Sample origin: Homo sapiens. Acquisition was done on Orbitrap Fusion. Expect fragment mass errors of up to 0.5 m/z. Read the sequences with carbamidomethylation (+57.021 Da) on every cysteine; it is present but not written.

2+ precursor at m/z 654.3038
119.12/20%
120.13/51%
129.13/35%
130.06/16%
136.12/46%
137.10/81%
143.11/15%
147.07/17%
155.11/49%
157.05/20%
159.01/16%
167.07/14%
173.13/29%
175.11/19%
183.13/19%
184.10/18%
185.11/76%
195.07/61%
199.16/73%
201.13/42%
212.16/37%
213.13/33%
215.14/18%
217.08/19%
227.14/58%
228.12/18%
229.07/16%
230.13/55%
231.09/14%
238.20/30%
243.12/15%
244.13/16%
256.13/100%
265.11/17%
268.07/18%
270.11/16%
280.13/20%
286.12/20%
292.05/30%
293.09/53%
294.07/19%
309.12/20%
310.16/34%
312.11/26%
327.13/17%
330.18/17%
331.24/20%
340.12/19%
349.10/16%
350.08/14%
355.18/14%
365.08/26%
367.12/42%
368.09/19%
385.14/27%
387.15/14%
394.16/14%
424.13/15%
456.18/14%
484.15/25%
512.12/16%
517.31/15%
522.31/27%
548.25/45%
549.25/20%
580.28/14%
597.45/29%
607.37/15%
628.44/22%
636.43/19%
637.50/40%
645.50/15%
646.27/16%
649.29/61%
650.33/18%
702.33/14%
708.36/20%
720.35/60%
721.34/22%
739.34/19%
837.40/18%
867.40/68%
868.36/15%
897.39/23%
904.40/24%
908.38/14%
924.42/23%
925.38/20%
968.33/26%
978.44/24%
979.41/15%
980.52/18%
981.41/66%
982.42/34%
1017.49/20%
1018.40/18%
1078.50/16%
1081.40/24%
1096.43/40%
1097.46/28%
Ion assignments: 120.13 -> imm F, 136.12 -> imm Y, 137.10 -> y1-18, 155.11 -> y1, 195.07 -> b2-17, 212.16 -> b2, 256.13 -> y2, 309.12 -> b3-18, 310.16 -> b3-17, 327.13 -> b3, 367.12 -> b4-17, 385.14 -> y3, 424.13 -> b5-17, 548.25 -> y4, 549.25 -> y4 13C, 597.45 -> y11^2+, 645.50 -> p-18^2+, 649.29 -> y5, 650.33 -> y5 13C, 702.33 -> y6-18, 720.35 -> y6, 721.34 -> y6 13C, 867.40 -> y7, 868.36 -> y7 13C, 924.42 -> y8, 981.41 -> y9, 982.42 -> y9 13C, 1078.50 -> y10-18, 1096.43 -> y10, 1097.46 -> y10 13C
ID: NPDGGFATYETK[Label:13C(6)15N(2)]
Match probability: 0.99
Formula: C51[13C]6H82N12[15N]2O21
Monoisotopic mass: 1306.5921 Da
Precursor error: +0.7 ppm
Bond coverage: 11 of 11
Source protein: Lanosterol synthase (LSS, P48449)
Taxon: Homo sapiens
Measured neutral mass: 1306.593 Da
Residues whose order the peaks leave open: none